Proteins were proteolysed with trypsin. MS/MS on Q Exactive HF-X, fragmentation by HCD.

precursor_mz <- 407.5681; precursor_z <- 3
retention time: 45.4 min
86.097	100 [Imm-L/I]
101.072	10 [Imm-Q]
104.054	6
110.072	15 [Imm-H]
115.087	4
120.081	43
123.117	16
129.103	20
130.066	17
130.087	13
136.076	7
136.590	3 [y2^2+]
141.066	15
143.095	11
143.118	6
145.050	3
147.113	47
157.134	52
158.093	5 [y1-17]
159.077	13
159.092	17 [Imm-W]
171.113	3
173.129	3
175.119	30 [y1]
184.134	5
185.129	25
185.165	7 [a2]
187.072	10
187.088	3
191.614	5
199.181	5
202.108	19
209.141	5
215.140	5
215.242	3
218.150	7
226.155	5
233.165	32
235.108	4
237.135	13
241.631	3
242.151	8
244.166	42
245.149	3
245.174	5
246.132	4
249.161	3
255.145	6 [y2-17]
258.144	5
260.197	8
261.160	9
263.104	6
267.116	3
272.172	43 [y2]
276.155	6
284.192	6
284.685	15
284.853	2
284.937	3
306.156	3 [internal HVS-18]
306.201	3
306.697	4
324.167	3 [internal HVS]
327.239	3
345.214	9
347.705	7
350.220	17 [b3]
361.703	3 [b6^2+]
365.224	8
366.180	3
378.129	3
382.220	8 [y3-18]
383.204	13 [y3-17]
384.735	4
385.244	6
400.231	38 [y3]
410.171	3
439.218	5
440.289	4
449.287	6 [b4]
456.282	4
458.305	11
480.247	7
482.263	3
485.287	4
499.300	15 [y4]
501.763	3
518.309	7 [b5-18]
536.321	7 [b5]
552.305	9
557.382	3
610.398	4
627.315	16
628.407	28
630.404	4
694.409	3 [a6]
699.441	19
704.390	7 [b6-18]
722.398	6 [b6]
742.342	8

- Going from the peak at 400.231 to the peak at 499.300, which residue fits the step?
  Here the gap is 99.069, a match for valine (V) with its residue mass of 99.068.

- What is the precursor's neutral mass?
  From (m/z − 1.00728) × 3 we get 1219.682 Da.

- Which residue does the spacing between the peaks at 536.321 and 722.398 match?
  The match is tryptophan (W): gap 186.077, residue mass 186.079.

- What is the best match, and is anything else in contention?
  LVHVSWVQPR, 99%
Likely co-fragmented peptide: LAGILTPK (2+), giving y1 147.11; b2 185.13; b3 242.15; y2 244.17; y3 345.21; y6 628.41; y7 699.44